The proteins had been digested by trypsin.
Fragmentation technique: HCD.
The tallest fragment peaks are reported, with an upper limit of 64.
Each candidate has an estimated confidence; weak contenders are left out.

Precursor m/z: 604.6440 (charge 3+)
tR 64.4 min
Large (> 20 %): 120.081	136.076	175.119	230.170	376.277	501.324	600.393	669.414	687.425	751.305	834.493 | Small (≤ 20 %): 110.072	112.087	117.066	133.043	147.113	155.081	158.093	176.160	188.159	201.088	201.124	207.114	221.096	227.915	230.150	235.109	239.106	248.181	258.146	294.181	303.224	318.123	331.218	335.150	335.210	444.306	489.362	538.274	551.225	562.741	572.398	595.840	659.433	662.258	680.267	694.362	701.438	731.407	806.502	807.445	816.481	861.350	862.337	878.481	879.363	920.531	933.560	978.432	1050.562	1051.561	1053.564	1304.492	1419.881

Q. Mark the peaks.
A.
y1 +R	175.119
y2 +C[Carbamidomethyl]	335.150
y4 +SE	551.225
y5 +E	680.267
y6 +A	751.305
y7 +Q	879.363
y8 +V	978.432
b1 +[TMT6plex]-T	331.218
b2 +L	444.306
b3 +G	501.324
b4 +V	600.393
b5 +S	687.425
b6 +F	834.493
b7 +V	933.560
y1-NH3	158.093
y2-NH3	318.123
y5-H2O	662.258
y7-H2O	861.350
y7-NH3	862.337
b5-H2O	669.414
b6-H2O	816.481
a1	303.224
a4	572.398
a5	659.433
a6	806.502
int AE	201.088
int SF-CO	207.114
int SF	235.109
Imm-R-NH3	112.087
Imm-F	120.081
Imm-C(cam)	133.043
whole tag	230.170

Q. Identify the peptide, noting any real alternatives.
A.
* [TMT6plex]-TLGVSFVQAESEC[Carbamidomethyl]R, probability 0.99

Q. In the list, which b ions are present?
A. b1, b2, b3, b4, b5, b6 and b7.